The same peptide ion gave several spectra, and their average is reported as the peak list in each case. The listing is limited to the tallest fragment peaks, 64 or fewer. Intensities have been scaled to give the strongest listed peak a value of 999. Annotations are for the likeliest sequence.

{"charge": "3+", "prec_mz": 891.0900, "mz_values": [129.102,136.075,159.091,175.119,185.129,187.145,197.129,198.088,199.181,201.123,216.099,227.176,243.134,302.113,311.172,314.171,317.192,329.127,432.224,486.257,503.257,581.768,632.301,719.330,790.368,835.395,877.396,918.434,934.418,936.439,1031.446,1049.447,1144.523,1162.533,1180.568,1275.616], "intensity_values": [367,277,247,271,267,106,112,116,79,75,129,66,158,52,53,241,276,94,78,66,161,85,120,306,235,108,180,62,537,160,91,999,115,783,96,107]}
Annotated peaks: 175.12 = y1 +R | 317.19 = y3 +AA | 432.22 = y4 +D | 503.26 = y5 +A | 632.30 = y6 +E | 719.33 = y7 +S | 790.37 = y8 +A | 877.40 = y9 +S | 934.42 = y10 +G | 1049.45 = y11 +N[Deamidated] | 1162.53 = y12 +I | 581.77 = y12++ | 1275.62 = y13 +I | 243.13 = b2 +IE | 486.26 = b4 +KD | 835.40 = b6 +WY | 936.44 = b7 +T | 1180.57 = b9 +LM | 1031.45 = y11-H2O | 1144.52 = y12-H2O | 918.43 = b7-H2O | 198.09 = internal GSA-H2O | 199.18 = internal II-CO | 216.10 = internal GSA | 227.18 = internal II | 302.11 = internal DW | 136.08 = imm Y | 159.09 = imm W
Possible identities:
  IEKDWYTLMN[Deamidated]TIIN[Deamidated]GSASEADAAR | high, 99%
Formula: C115H179N29O42S
Calculated mass: 2670.2483 Da
Intensity explained: 82%
Bonds covered: 17 of 23
Protein: Stringent starvation protein A (sspA, P0ACA3)
Residues: 106-129
Residues the ladder does not order: I1-E2, K3-D4, W5-Y6, L8-M9, N10-T11

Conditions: The biological material was derived from Escherichia coli. Fragment ions were generated by HCD.